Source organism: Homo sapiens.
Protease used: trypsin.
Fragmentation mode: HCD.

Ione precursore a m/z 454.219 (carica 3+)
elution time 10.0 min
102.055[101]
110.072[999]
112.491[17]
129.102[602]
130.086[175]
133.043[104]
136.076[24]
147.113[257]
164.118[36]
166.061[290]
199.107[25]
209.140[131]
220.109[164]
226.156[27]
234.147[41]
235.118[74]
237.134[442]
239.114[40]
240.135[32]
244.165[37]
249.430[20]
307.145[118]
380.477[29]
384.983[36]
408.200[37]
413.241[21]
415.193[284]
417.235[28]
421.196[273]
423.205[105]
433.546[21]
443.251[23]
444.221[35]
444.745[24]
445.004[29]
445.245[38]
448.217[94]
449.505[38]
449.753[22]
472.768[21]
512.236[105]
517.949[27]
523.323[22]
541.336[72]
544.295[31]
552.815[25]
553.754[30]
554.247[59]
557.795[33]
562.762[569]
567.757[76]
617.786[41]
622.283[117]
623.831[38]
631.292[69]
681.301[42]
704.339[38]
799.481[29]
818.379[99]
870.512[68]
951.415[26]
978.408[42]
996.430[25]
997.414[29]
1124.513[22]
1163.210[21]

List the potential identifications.
1. VHTGERPYNC[Carbamidomethyl]K, probability 99%

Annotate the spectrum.
102.06 (E immonium), 110.07 (H immonium), 129.10 (y(1)-18), 130.09 (y(1)-17), 133.04 (C(cam) immonium), 136.08 (Y immonium), 147.11 (y(1)), 209.14 (a(2)), 237.13 (b(2)), 239.11 (internal HT), 307.15 (y(2)), 421.20 (y(10)^3), 444.22 (internal TGER), 448.22 (parent-18^3), 512.24 (y(8)^2), 553.75 (y(9)-18^2), 554.25 (y(9)-17^2), 562.76 (y(9)^2), 622.28 (y(10)-18^2), 631.29 (y(10)^2), 681.30 (y(5)), 1124.51 (y(9))